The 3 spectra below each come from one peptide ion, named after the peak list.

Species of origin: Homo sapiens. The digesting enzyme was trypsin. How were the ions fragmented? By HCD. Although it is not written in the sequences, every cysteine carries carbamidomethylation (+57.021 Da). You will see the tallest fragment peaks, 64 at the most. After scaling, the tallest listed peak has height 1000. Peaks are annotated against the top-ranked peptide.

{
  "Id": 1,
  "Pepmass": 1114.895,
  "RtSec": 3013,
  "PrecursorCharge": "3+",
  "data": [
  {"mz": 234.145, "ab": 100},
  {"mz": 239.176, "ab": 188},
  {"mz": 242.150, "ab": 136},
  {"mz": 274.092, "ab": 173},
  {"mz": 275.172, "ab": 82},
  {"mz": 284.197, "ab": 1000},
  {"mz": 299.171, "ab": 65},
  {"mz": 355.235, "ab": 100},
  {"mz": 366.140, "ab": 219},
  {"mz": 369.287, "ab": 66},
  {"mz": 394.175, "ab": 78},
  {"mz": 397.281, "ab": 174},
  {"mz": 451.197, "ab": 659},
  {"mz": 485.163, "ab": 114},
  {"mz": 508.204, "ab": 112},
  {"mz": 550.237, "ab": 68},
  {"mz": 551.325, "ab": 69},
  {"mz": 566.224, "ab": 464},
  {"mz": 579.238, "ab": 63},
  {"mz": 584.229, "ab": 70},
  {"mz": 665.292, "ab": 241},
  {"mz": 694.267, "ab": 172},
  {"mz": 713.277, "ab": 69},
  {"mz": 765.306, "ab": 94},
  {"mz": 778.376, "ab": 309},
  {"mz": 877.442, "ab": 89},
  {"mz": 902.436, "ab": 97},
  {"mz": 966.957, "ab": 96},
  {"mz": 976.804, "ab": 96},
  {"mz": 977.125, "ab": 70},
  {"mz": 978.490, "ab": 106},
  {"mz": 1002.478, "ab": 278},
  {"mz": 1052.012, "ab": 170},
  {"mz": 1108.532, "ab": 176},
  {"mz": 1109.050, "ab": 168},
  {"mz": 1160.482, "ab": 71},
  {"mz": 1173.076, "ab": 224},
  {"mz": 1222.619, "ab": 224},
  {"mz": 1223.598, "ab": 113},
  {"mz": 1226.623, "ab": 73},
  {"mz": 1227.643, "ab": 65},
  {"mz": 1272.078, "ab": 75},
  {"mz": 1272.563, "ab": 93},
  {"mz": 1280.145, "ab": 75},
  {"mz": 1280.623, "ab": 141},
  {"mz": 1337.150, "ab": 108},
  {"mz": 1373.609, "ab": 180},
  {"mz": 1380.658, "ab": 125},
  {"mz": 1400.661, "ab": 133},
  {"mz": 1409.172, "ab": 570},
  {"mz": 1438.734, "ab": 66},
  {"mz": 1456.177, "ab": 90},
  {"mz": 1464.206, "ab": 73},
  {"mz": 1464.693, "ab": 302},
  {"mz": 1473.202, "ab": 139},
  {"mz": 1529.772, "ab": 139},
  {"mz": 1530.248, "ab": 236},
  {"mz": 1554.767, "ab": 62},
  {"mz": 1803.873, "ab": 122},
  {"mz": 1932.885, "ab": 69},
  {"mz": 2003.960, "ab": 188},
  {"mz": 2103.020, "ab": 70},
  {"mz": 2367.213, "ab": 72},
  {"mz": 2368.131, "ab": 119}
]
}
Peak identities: y2 = 234.145 | y3 = 394.175 | y4 = 451.197 | y5 = 566.224 | y6 = 665.292 | y7 = 778.376 | y8 = 877.442 | y9 = 978.490 | y16 = 1803.873 | y16(2+) = 902.436 | y17(2+) = 966.957 | y18 = 2003.960 | y18(2+) = 1002.478 | y19 = 2103.020 | y19(2+) = 1052.012 | y21(2+) = 1173.076 | y22(2+) = 1222.619 | y24(2+) = 1337.150 | y25(2+) = 1380.658 | y26(2+) = 1409.172 | y27(2+) = 1473.202 | b3 = 284.197 | b4 = 397.281 | b29(2+) = 1554.767 | y26-17(2+) = 1400.661 | y27-18(2+) = 1464.206 | y27-17(2+) = 1464.693 | a4 = 369.287 | int(LQ) = 242.150 | int(LQG) = 299.171 | int(ILQ) = 355.235
Plausible peptides: {"AVILQGSNDVELVAEGNSRFTYTVLVDGCSK selected as M+1": "good"}

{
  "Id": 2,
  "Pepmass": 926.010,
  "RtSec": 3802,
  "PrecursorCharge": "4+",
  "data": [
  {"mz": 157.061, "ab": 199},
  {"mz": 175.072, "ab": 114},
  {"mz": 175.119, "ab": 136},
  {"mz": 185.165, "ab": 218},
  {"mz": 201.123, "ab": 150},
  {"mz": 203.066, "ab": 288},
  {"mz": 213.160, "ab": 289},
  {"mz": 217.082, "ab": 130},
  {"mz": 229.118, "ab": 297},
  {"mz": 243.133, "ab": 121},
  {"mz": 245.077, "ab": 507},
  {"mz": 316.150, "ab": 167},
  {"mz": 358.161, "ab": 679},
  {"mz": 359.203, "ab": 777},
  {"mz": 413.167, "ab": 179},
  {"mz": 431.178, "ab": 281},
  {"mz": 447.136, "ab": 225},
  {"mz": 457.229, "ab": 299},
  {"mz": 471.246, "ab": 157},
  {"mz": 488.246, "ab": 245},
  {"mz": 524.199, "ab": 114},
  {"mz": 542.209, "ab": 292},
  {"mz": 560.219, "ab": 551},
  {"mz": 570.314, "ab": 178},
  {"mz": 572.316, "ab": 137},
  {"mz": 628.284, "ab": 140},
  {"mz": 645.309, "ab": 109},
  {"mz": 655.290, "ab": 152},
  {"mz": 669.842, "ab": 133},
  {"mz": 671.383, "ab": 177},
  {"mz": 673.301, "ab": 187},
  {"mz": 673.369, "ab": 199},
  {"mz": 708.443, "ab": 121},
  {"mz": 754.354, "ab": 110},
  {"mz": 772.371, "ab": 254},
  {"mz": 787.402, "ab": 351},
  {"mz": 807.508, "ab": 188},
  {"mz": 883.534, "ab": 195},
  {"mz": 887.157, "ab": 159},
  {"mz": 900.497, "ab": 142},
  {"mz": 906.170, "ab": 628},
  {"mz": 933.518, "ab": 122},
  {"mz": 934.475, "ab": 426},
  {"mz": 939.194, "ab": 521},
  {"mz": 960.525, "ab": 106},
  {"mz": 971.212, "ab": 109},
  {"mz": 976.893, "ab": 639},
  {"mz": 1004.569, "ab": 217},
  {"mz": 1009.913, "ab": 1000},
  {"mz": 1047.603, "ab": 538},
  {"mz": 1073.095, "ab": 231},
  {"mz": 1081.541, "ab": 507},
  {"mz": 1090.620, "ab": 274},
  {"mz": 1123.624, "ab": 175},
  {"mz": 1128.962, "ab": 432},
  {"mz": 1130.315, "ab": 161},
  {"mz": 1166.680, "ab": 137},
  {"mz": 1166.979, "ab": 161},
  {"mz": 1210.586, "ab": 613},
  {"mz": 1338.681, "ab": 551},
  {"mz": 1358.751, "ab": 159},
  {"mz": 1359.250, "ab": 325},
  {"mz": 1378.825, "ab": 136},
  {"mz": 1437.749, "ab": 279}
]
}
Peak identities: y1 = 175.119 | y3 = 359.203 | y4 = 488.246 | y6 = 673.369 | y7 = 787.402 | y8 = 934.475 | y9 = 1081.541 | y10 = 1210.586 | y11 = 1338.681 | y11(2+) = 669.842 | y12 = 1437.749 | y16(2+) = 960.525 | y18(2+) = 1073.095 | y23(3+) = 887.157 | y24(2+) = 1358.751 | y24(3+) = 906.170 | y25(3+) = 939.194 | y26(3+) = 976.893 | y27(3+) = 1009.913 | y28(3+) = 1047.603 | y29(3+) = 1090.620 | y30(3+) = 1128.962 | b2 = 203.066 | b3 = 316.150 | b4 = 431.178 | b5 = 560.219 | b6 = 673.301 | b7 = 772.371 | b4-18 = 413.167 | b5-18 = 542.209 | b6-18 = 655.290 | b7-18 = 754.354 | b21-17(2+) = 1123.624 | a2 = 175.072 | a6 = 645.309 | int(IV-28) = 185.165 | int(DI-28) = 201.123 | int(IV) = 213.160 | int(DE-28) = 217.082 | int(DI) = 229.118 | int(EI) = 243.133 | int(DE) = 245.077 | int(IDE) = 358.161 | int(DEIV) = 457.229 | int(IDEI) = 471.246 | int(PKIQQL) = 708.443 | y24(2+) 13C = 1359.250
Plausible peptides: {"SDIDEIVLVGGSTRIPKIQQLVKEFFNGKEPSR selected as M+1": "good"}

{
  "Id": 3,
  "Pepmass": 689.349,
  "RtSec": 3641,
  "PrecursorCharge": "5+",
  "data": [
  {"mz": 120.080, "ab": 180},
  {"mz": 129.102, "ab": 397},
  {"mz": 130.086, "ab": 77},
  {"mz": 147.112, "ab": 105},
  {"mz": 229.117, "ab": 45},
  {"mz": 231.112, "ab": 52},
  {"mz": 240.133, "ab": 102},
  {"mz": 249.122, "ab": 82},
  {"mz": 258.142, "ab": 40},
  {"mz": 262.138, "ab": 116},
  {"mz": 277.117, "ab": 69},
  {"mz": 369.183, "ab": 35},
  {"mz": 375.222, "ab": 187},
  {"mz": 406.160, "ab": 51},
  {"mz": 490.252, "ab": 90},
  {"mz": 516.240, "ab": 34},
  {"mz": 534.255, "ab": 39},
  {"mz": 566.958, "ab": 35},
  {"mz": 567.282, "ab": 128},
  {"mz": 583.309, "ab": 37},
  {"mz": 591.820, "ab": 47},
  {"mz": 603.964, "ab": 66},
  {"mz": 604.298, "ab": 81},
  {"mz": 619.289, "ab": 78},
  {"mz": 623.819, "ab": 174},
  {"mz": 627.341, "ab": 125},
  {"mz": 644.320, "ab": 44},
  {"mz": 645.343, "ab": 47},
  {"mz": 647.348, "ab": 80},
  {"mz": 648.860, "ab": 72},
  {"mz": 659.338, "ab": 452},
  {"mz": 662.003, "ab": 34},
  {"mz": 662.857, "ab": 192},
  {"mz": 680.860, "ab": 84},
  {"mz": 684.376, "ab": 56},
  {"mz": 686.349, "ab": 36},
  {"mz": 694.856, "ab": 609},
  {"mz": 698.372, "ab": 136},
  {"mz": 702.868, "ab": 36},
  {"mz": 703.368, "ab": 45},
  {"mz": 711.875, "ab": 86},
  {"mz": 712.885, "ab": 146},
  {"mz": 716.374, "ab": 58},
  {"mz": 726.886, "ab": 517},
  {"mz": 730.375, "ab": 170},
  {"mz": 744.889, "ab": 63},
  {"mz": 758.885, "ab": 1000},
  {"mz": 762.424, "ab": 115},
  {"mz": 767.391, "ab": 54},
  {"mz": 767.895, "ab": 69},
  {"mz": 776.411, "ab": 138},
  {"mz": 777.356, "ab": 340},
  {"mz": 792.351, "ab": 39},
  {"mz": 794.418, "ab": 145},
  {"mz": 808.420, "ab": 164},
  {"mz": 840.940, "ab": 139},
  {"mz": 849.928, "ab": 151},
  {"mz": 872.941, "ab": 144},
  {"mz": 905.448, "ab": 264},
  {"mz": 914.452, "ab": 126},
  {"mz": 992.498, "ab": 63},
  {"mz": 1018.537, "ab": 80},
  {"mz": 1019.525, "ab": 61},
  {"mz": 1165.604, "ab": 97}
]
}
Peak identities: y1 = 147.112 | y2 = 262.138 | y3 = 375.222 | y4 = 490.252 | y5 = 619.289 | y7 = 777.356 | y8 = 905.448 | y9 = 1018.537 | y10 = 1165.604 | y10(2+) = 583.309 | y11(2+) = 647.348 | y12(2+) = 711.875 | y14(2+) = 849.928 | y14(3+) = 566.958 | y15(2+) = 914.452 | y17(2+) = 992.498 | y17(3+) = 662.003 | b9(2+) = 567.282 | b10(2+) = 623.819 | b11(2+) = 659.338 | b12(2+) = 694.856 | b13(2+) = 730.375 | b14(2+) = 758.885 | b15(2+) = 808.420 | b16(2+) = 872.941 | y1-18 = 129.102 | y1-17 = 130.086 | y12-18(2+) = 702.868 | y12-17(2+) = 703.368 | y13-18(2+) = 767.391 | b12-17(2+) = 686.349 | int(VE) = 229.117 | int(EK-18) = 240.133 | int(EF-28) = 249.122 | int(EK) = 258.142 | int(EF) = 277.117 | int(EFE) = 406.160 | int(FEEK) = 534.255 | imm F = 120.080 | y13-18(2+) 13C = 767.895
Plausible peptides: {"GRM(ox)ESTRWLLAAAGVEFEEKFIKSAEDLDK": "firm"}